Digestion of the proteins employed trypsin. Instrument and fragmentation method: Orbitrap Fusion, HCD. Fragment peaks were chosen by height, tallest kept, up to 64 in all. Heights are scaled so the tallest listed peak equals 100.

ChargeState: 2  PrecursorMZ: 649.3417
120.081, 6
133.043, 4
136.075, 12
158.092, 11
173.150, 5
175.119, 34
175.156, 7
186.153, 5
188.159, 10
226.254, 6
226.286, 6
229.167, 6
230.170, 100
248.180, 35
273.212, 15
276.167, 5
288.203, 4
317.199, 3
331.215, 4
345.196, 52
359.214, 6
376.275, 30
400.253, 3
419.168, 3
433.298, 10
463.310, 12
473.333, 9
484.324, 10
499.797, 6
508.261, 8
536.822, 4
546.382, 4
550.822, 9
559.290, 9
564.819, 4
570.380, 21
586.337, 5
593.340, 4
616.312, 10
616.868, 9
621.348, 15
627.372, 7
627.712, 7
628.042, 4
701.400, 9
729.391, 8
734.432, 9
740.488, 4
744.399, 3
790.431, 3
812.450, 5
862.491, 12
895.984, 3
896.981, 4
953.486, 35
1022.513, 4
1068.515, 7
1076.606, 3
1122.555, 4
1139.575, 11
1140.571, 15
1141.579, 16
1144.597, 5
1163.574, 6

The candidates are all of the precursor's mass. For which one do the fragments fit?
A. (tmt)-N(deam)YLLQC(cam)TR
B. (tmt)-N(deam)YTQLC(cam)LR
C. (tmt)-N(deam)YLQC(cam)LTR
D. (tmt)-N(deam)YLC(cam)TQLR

The answer is A, (tmt)-N(deam)YLLQC(cam)TR.

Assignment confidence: 99%
Explained peaks: 133.043 is C(cam) immonium | 136.075 is Y immonium | 158.092 is y1-NH3 | 175.119 is y1 | 230.170 is intact tag | 276.167 is y2 | 317.199 is a1 | 345.196 is b1 | 419.168 is y3-NH3 | 508.261 is b2 | 593.340 is a3 | 621.348 is b3 | 734.432 is b4 | 790.431 is y6 | 862.491 is b5 | 953.486 is y7 | 1022.513 is b6